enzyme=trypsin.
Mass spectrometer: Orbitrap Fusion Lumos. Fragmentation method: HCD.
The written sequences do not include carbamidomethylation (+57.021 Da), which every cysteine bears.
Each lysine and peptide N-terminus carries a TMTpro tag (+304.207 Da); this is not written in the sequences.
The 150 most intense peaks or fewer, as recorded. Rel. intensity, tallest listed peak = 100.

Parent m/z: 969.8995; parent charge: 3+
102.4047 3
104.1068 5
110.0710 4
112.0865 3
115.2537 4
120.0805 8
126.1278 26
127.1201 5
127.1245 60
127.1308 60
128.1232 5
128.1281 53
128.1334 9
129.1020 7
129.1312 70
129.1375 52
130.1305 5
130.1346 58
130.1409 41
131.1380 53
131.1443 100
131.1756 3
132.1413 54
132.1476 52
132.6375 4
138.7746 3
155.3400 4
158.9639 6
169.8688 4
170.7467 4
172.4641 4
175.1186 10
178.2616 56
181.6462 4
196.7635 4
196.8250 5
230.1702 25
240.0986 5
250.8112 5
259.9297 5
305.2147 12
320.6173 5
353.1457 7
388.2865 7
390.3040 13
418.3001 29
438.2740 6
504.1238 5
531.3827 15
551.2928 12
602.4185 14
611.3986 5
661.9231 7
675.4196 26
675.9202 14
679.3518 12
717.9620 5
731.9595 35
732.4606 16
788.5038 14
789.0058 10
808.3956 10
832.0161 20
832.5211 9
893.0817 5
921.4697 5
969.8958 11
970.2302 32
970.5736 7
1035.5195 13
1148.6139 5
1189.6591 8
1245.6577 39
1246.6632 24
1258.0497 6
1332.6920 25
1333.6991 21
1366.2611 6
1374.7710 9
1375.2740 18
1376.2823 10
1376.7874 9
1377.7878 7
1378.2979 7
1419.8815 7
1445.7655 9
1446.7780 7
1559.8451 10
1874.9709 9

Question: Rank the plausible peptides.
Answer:
#1 IIAKGEELLSPLNLEQAAYAR (99%)

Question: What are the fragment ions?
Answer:
175.1186 → y1
551.2928 → y5
679.3518 → y6
808.3956 → y7
921.4697 → y8
1035.5195 → y9
1148.6139 → y10
1245.6577 → y11
1332.6920 → y12
1445.7655 → y13
418.3001 → b1
531.3827 → b2
602.4185 → b3
675.4196 → b7 2+
731.9595 → b8 2+
788.5038 → b9 2+
832.0161 → b10 2+
390.3040 → a1
969.8958 → prec 3+
438.2740 → internal PLNL
112.0865 → R-NH3 immonium
305.2147 → tag ion
126.1278 → reporter ion
127.1201 → reporter ion
127.1245 → reporter ion
127.1308 → reporter ion
128.1232 → reporter ion
128.1281 → reporter ion
128.1334 → reporter ion
129.1312 → reporter ion
129.1375 → reporter ion
130.1305 → reporter ion
130.1346 → reporter ion
130.1409 → reporter ion
131.1380 → reporter ion
131.1443 → reporter ion
132.1413 → reporter ion
132.1476 → reporter ion
675.9202 → b7 2+ iso1
732.4606 → b8 2+ iso1
789.0058 → b9 2+ iso1
832.5211 → b10 2+ iso1
970.2302 → prec 3+ iso1
1246.6632 → y11 iso1
1333.6991 → y12 iso1
1446.7780 → y13 iso1

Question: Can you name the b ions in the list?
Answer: b1, b2, b3, b7, b8, b9 and b10.

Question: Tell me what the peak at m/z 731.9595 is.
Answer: m/z 731.9595 is labelled b8 2+, which refers to the first 8 residues (IIAKGEEL), charge 2+.